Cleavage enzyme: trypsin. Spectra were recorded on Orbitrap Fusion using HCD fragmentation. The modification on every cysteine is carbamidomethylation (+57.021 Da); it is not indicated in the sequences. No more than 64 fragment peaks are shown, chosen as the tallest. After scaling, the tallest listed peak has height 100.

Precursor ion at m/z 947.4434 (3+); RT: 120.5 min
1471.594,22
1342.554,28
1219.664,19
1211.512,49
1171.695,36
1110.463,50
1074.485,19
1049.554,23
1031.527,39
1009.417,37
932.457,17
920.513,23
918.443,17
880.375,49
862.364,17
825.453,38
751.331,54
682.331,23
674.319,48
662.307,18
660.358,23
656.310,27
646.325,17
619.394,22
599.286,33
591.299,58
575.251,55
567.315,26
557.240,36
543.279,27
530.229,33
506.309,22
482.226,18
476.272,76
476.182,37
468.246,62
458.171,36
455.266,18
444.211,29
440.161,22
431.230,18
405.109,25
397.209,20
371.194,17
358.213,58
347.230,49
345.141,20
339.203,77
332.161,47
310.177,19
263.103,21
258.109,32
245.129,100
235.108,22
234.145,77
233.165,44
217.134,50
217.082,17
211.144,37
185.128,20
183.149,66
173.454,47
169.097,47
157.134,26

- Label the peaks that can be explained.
  234.145 → y_2
347.230 → y_3
476.272 → y_4
591.299 → y_5
751.331 → y_6
880.375 → y_7
1009.417 → y_8
1110.463 → y_9
1211.512 → y_10
1342.554 → y_11
1471.594 → y_12
476.182 → b_5
575.251 → b_6
674.319 → b_7
918.443 → b_9
1031.527 → b_10
862.364 → y_7-H2O
458.171 → b_5-H2O
557.240 → b_6-H2O
656.310 → b_7-H2O
646.325 → a_7
339.203 → internal PIQ
345.141 → internal GATD
358.213 → internal PFL
371.194 → internal IQE
405.109 → internal ECN[Deamidated]
455.266 → internal PFLP
468.246 → internal PIQE
599.286 → internal PIQEM

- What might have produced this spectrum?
  #1 MGATDVVPFLPIQEMTTEECN[Deamidated]EISK, 99%